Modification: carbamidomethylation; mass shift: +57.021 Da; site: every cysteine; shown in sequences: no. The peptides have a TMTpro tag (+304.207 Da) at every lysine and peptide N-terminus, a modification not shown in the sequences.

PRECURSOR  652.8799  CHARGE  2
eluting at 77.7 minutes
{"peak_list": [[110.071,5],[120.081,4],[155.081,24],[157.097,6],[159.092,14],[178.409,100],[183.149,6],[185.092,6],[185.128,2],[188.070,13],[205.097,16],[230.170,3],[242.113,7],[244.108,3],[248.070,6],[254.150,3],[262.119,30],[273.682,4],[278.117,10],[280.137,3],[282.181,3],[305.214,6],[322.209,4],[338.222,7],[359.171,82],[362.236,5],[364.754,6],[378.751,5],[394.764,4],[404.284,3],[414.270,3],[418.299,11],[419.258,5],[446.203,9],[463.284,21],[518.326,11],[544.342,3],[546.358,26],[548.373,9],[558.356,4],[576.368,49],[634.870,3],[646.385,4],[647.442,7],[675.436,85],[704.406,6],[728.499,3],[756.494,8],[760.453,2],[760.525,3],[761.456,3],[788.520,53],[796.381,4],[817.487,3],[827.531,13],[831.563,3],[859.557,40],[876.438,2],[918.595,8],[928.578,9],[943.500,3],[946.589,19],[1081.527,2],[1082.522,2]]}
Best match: GTIVLASPGW (0.99)
Formula: C55[13C]7H98N12[15N]2O16; Calculated mass: 1303.7461 Da; Mass error: -0.6 ppm; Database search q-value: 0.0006; Protein match: Prostaglandin reductase 1 (PTGR1, Q14914); Position in protein: 82-91; Organism: Homo sapiens; Stretches of unproven order: none
Marked peaks: y1 +W (205.097), y2 +G (262.119), y3 +P (359.171), y4 +S (446.203), b1 +G (362.236), b2 +T (463.284), b3 +I (576.368), b4 +V (675.436), b5 +L (788.520), b6 +A (859.557), b7 +S (946.589), y2-H2O (244.108), b3-H2O (558.356), b7-H2O (928.578), a3 (548.373), a4 (647.442), a5 (760.525), a6 (831.563), a7 (918.595), int(PG) (155.081), int(SP-CO) (157.097), int(SP) (185.092), int(LA) (185.128), int(SPG) (242.113), W immonium (159.092), cleaved tag (305.214)

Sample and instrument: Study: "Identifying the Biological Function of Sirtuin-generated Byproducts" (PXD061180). Taxon: Homo sapiens. Experimental condition: strain: HCT116; material: cell lysate; extract: soluble fraction after 48-58 °C heat gradient; multiplexed treatments: water control, O-acetyl-ADP-ribose, ADP-ribose, nicotinamide, NAD, AMP (1 mM each). Proteins were digested with trypsin. Measured on Orbitrap Fusion Lumos (HCD).